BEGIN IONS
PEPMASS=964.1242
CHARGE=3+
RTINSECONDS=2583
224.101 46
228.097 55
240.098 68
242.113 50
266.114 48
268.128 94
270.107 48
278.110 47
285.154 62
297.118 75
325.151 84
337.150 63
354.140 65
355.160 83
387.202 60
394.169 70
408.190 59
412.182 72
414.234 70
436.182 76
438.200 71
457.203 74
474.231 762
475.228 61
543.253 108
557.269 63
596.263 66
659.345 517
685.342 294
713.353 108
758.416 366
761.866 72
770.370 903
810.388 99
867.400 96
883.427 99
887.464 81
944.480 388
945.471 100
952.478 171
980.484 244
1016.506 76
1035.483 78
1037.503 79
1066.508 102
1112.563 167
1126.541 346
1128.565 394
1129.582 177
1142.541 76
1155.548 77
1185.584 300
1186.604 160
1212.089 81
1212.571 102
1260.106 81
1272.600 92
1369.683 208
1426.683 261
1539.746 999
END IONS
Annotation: 474.23 = y4 | 659.35 = y6 +GK | 758.42 = y7 +V | 887.46 = y8 +E | 944.48 = y9 +G | 1128.57 = y11 +P(ox)A | 1185.58 = y12 +G | 1272.60 = y13 +S | 1369.68 = y14 +P | 685.34 = y14^2+ | 1426.68 = y15 +G | 1539.75 = y16 +P(ox) | 770.37 = y16^2+ | 1126.54 = y23^2+ | 1260.11 = y26^2+ +PP(ox)G | 457.20 = y4-17 | 761.87 = y16-17^2+ | 297.12 = b3-18 | 354.14 = b4-18 | 224.10 = int. GPS-18 | 242.11 = int. GPS | 268.13 = int. GPP(ox) | 325.15 = int. GPP(ox)G | 355.16 = int. P(ox)GPS | 412.18 = int. EQGP | 414.23 = int. EVGK | 438.20 = int. P(ox)GPP(ox)G | 543.25 = int. PP(ox)GFQ
Best hit: GEQGPP(ox)GPP(ox)GFQGLP(ox)GPSGP(ox)AGEVGKP(ox)GER (0.35)
Neutral mass: 2889.351 Da

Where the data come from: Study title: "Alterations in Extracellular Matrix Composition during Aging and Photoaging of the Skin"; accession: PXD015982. Species sampled: Homo sapiens. Recorded for this sample: material: skin, hip; extract: insoluble ECM fraction (CNBr digest). The proteins had been digested by trypsin. Data were collected on LTQ Orbitrap Velos.